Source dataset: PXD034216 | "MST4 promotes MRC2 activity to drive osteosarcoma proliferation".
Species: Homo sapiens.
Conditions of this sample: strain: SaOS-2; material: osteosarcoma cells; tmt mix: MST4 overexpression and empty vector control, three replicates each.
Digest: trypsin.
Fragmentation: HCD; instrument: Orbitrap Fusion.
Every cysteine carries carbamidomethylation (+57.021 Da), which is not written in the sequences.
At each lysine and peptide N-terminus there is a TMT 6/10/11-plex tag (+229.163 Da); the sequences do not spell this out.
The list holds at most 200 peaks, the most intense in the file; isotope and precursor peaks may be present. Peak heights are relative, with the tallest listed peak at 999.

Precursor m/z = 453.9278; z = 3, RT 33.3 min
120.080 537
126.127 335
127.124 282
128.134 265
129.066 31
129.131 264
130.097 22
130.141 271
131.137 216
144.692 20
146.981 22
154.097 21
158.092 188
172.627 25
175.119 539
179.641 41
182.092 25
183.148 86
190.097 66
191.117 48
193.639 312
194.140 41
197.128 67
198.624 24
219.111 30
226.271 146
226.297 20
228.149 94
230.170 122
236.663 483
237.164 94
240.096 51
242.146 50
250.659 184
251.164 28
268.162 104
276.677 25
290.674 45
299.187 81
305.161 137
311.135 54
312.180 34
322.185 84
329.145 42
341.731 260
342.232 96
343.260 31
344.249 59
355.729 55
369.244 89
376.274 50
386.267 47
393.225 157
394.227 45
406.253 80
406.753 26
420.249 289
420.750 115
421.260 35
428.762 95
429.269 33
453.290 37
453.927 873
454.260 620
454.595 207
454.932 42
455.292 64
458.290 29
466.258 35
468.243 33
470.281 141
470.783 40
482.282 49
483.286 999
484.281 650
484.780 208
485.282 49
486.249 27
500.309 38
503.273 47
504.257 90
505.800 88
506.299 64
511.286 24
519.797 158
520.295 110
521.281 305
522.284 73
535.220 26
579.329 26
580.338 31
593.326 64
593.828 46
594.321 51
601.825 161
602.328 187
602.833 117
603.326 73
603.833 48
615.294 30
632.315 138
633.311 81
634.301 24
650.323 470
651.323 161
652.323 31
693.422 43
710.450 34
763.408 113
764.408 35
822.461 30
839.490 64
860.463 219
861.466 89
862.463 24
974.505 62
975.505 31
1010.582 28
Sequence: RNPLEQAFR
Certainty: 99%
Elemental formula: C57[13C]4H99N18[15N]O16
Monoisotopic mass: 1358.7622 Da
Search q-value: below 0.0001
Protein match: Fatty acyl-CoA reductase 1 (FAR1, Q8WVX9)
Position in protein: 328-336
Protein's organism: Homo sapiens
Observed mass: 1358.762 Da
Stretches of unproven order: none
Fragment matches:
immonium F	120.080
tag reporter	126.127
tag reporter	127.124
tag reporter	128.134
tag reporter	129.131
tag reporter	130.141
tag reporter	131.137
y1-NH3	158.092
y1	175.119
internal-AF-CO	191.117
b1++	193.639
b1++ 13C	194.140
internal-AF	219.111
cleaved tag	230.170
b2-NH3++	242.146
b2++	250.659
b3-NH3++	290.674
b3++	299.187
y2-NH3	305.161
internal-EQA-H2O	311.135
y2	322.185
internal-EQA	329.145
b4++	355.729
b1	386.267
y3	393.225
y3 13C	394.227
b5++	420.249
b5++ 13C	420.750
prec+++	453.927
prec+++ 13C	454.260
prec+++ 13C2	454.595
prec+++ 13C3	454.932
internal-PLEQ	468.243
b2-NH3	483.286
b6++	484.281
b6++ 13C	484.780
b6++ 13C2	485.282
b2	500.309
y4-H2O	503.273
y4-NH3	504.257
b7-NH3++	511.286
b7++	519.797
b7++ 13C	520.295
y4	521.281
y4 13C	522.284
b3-NH3	580.338
b8++	593.326
b8++ 13C	593.828
y5-H2O	632.315
y5	650.323
y5 13C	651.323
y5 13C2	652.323
b4-NH3	693.422
b4	710.450
y6	763.408
y6 13C	764.408
b5-NH3	822.461
b5	839.490
y7	860.463
y7 13C	861.466
y7 13C2	862.463
y8	974.505
y8 13C	975.505